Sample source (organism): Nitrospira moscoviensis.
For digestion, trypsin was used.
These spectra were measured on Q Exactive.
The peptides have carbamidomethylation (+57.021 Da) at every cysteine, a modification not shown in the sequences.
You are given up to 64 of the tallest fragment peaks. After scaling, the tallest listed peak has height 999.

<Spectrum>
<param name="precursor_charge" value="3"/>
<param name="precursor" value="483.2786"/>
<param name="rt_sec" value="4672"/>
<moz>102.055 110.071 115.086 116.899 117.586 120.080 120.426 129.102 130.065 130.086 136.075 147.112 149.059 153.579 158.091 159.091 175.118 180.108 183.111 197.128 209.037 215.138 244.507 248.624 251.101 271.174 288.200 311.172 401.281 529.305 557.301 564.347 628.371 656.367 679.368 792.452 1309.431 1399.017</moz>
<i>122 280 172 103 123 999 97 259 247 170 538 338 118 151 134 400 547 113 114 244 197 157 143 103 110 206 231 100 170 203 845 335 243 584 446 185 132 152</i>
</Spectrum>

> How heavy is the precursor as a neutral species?
Result 1446.814 Da; calc: (m/z − 1.00728) × 3.

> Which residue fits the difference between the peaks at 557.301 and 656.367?
The gap equals 99.066 and corresponds to valine (V), which has a residue mass of 99.068.

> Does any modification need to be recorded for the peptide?
No, none to report.

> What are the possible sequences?
* RVATEVLDYILR (0.99)

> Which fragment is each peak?
y1 at 175.118 | y2 at 288.200 | y3 at 401.281 | y4 at 564.347 | y5 at 679.368 | y6 at 792.452 | b5 at 557.301 | b6 at 656.367 | y1-NH3 at 158.091 | y2-NH3 at 271.174 | b2-NH3^2+ at 120.080 | a5 at 529.305 | a6 at 628.371 | imm(E) at 102.055 | imm(Y) at 136.075

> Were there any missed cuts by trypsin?
Count: 1. Location: after R1.

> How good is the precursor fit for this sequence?
The theoretical m/z is 483.2804, which gives an error of -3.8 ppm.